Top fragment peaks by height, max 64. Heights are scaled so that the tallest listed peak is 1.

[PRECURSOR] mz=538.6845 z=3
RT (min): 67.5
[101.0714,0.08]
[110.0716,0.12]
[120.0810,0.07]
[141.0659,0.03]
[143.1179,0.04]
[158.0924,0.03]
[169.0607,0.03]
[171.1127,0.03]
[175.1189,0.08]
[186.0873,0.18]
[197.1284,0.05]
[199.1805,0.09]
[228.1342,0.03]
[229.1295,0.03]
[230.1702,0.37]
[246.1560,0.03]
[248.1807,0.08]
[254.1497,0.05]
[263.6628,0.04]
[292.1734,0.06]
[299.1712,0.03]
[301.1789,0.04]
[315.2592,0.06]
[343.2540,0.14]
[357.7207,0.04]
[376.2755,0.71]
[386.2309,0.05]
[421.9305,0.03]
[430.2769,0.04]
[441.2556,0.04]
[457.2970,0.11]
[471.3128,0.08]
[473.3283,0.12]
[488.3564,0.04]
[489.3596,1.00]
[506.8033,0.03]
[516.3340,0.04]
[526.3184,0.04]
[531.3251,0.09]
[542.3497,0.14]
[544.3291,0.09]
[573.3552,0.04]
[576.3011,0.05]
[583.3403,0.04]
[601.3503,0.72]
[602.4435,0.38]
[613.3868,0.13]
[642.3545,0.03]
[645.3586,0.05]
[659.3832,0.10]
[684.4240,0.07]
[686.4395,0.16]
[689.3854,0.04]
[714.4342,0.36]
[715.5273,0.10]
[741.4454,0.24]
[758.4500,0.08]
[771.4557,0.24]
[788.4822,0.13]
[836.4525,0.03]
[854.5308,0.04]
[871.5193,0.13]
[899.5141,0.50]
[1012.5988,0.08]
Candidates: {"(tmt)-LNSGLGQLILK(tmt)": "99%"}
Monoisotopic mass: 1613.0282 Da
Precursor mass error: +2.2 ppm
Intensity explained: 70%
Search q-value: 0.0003
Source protein: Actin-binding LIM protein 1 (Ablim1, Q8K4G5)
Species: Mus musculus
Neutral mass: 1613.032 Da
Residues whose order the peaks leave open: none
Peaks accounted for: 376.2755 is y1 +K(tmt), 489.3596 is y2 +L, 602.4435 is y3 +I, 715.5273 is y4 +L, 343.2540 is b1 +(tmt)-L, 457.2970 is b2 +N, 544.3291 is b3 +S, 601.3503 is b4 +G, 714.4342 is b5 +L, 771.4557 is b6 +G, 899.5141 is b7 +Q, 1012.5988 is b8 +L, 526.3184 is b3-H2O, 583.3403 is b4-H2O, 315.2592 is a1, 516.3340 is a3, 573.3552 is a4, 686.4395 is a5, 871.5193 is a7, 143.1179 is int. GL-CO, 158.0924 is int. GQ-CO, 171.1127 is int. GL, 186.0873 is int. GQ, 228.1342 is int. GLG, 299.1712 is int. LGQ, 101.0714 is immonium Q, 230.1702 is intact tag

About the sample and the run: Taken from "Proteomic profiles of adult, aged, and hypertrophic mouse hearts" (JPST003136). Organism(s): Mus musculus. The study examines how protein isoform usage in the mouse heart changes with age and with isoproterenol-induced pathological hypertrophy, compared with the fetal gene program. Adult and aged mice of both sexes received saline or isoproterenol by osmotic pump for 7 or 14 days. Left ventricle proteomes were multiplexed with TMT 10-plex. Left ventricles homogenized and sonicated, trypsin digested, TMT 10-plex labelled, high-pH reversed-phase fractionated; nanoLC on Easy-nLC, 120 min gradient, Q-Exactive HF DDA top 15. Sample conditions: strain: C57BL/6J; material: heart left ventricle. The proteins had been digested by trypsin. Fragmented by HCD.